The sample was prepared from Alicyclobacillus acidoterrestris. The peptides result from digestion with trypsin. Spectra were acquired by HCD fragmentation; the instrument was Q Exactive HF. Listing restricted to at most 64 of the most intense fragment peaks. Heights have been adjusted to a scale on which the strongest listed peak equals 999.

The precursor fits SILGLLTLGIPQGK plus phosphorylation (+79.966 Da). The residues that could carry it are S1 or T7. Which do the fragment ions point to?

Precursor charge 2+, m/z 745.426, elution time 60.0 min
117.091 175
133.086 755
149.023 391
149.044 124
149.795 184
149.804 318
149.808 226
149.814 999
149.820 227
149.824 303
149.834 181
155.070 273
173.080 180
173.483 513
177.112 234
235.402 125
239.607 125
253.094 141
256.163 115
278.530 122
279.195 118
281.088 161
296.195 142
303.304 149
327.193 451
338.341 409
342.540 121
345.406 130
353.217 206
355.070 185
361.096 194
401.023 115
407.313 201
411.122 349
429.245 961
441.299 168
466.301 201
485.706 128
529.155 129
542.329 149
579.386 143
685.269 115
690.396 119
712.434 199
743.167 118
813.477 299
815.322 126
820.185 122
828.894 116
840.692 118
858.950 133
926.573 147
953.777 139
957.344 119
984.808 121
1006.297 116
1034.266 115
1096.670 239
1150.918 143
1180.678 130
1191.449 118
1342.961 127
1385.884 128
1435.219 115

The location is S1: S[+79.9663]ILGLLTLGIPQGK. The ion evidence from b2 at 281.088, y8 at 813.477 and y11 at 1096.670 matches a modified S1 and not a modification on T7.

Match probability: 0.99
Interpreted peaks:
a2: 253.09
b2: 281.09
b3-H3PO4: 296.20
b4-H3PO4: 353.22
y4: 429.25
b5-H3PO4: 466.30
y5: 542.33
b6-H3PO4: 579.39
y7: 712.43
y8: 813.48
y9: 926.57
y11: 1096.67